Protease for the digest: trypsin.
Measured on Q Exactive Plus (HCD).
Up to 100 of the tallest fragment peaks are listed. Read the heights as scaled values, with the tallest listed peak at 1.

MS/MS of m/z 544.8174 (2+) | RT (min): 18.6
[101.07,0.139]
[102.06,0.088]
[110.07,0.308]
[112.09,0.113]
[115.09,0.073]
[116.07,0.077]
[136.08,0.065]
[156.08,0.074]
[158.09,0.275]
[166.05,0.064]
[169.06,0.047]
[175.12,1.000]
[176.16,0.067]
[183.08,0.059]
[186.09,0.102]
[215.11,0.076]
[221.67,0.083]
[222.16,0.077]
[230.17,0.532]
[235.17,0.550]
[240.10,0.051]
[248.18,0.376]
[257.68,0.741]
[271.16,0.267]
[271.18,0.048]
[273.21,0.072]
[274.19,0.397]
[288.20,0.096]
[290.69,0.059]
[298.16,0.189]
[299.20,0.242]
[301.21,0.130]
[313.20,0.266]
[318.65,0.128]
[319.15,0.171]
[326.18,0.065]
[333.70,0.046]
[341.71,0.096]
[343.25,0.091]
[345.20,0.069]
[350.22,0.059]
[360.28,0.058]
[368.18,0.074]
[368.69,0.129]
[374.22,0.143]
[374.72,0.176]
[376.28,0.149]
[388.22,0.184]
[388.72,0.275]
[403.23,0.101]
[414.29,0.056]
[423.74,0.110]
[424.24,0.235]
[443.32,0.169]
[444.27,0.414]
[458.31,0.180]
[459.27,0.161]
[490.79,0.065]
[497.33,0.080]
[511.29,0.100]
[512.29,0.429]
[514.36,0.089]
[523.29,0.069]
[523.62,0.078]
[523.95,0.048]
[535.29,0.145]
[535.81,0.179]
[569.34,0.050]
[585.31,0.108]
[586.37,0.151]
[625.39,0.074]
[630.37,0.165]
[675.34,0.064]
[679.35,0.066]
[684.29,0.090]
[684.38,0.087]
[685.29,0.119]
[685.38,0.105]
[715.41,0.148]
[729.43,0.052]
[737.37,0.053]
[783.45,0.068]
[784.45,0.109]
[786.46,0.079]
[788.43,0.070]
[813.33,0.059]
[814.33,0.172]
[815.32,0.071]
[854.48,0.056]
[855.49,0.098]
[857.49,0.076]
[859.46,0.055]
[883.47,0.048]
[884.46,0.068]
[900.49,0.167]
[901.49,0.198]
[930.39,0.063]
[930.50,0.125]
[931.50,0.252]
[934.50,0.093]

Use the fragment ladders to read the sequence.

Precursor neutral mass is 1087.620 Da (m/z 544.8174, charge state 2+).

y series, C-terminal end first, starting from the mass of water plus a proton (19.018):
y1 175.12: +156.10 = R
y ion 459.27: +284.15 = a gap that may be Q + R (this step gives no order)
y ion 675.34: +216.07 = a gap that may be D + T, or E + S (this step gives no order)
y ion 788.43: +113.09 = L/I
From the last y ion to the whole peptide (MH+): 300.20 = A with the terminal +229.16

The b ions, taken from the N-terminus, build up from a proton (1.007):
b1 301.21: +300.20 = A with the terminal +229.16
b2 414.29: +113.08 = L/I
b4 630.37: +216.08 = a gap that may be D + T, or E + S (this step gives no order)
b5 729.43: +99.06 = V
b6 786.46: +57.03 = G
b7 857.49: +71.03 = A
MH+ - H2O - last b ion: 213.13 = a gap that may be G + R, or N + V (this step gives no order)

Between the cleavages of b 857.49 and y 175.12, by the precursor mass: 57.02 = G

From these steps alone: (tmt)-AL[216.08 Da]VGAGR. Mass does not tell L from I, so L stands for either.

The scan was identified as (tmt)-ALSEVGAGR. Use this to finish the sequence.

216.08: SE, 216.075 by calculation
The peptide's calculated mass is 1087.619 Da.

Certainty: very high
Annotated peaks: 175.12: y1, 230.17: cleaved tag, 158.09: y1-NH3, 535.81: precursor-H2O++, 630.37: b4, 459.27: y5, 301.21: b1, 112.09: immonium R-NH3, 102.06: immonium E, 786.46: b6, 857.49: b7, 215.11: y2-NH3, 273.21: a1, 788.43: y8, 675.34: y7, 414.29: b2, 729.43: b5